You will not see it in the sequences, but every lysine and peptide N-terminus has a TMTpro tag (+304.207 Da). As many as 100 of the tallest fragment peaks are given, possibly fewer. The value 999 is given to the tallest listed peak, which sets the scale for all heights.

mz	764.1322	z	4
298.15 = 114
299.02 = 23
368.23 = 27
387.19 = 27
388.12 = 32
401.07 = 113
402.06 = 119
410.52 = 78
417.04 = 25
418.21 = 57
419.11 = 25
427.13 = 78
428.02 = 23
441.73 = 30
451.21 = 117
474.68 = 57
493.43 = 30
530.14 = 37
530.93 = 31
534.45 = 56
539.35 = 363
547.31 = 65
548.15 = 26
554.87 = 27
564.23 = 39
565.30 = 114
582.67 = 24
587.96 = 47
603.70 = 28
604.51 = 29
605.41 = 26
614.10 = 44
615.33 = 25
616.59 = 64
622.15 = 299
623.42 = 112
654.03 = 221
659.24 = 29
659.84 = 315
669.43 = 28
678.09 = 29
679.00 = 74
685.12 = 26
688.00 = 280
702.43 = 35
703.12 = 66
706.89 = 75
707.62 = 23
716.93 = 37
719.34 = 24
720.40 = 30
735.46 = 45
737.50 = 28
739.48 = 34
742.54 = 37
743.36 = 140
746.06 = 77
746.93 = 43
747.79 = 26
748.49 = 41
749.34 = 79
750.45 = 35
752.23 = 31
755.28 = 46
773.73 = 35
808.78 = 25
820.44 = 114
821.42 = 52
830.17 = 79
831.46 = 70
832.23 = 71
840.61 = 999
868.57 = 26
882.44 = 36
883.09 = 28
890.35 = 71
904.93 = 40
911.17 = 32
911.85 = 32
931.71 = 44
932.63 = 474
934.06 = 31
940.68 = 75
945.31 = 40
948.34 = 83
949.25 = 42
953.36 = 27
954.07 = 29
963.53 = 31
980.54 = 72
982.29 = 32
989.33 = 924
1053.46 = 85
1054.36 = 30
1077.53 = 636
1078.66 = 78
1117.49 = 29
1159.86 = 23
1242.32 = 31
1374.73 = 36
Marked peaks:
  451.21 y1
  565.30 y2
  622.15 y3
  735.46 y4
  882.44 y5
  840.61 y12(2+)
  989.33 y15(2+)
  1053.46 y16(2+)
  418.21 b1
  749.34 b4
  820.44 b5
  948.34 b6
  1077.53 b7
  539.35 b7(2+)
  623.42 b9(2+)
  1374.73 b10
  688.00 b10(2+)
  750.45 b4 iso1
  821.42 b5 iso1
  949.25 b6 iso1
  1078.66 b7 iso1
ID: IESDAQEPAEPEDDLDIM(ox)LGNK
Reliability: 99%
Modified residues: oxidation on M18 | Elemental formula: C117[13C]14H211N27[15N]4O49S | Calculated mass: 3052.5044 Da | Intensity explained: 51% | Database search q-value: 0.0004 | Protein match: Eukaryotic translation initiation factor 2 subunit 2 (Eif2s2, Q99L45) | Taxon: Mus musculus | Neutral mass: 3052.500 Da

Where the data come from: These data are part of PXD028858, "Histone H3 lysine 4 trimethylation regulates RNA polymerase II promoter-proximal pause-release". The sample derives from Mus musculus. The sample: strain: E14 embryonic stem cells, DPY30-mAID; material: cells; extract: immunoprecipitate; mixed conditions: vehicle (DMSO) 0 h and auxin 8 h; anti-RNA polymerase II and IgG control pull-downs. For digestion, trypsin was used. Acquisition details: instrument Orbitrap Fusion Lumos, fragmentation CID. MS2 resolution: low (0.5 m/z tolerance).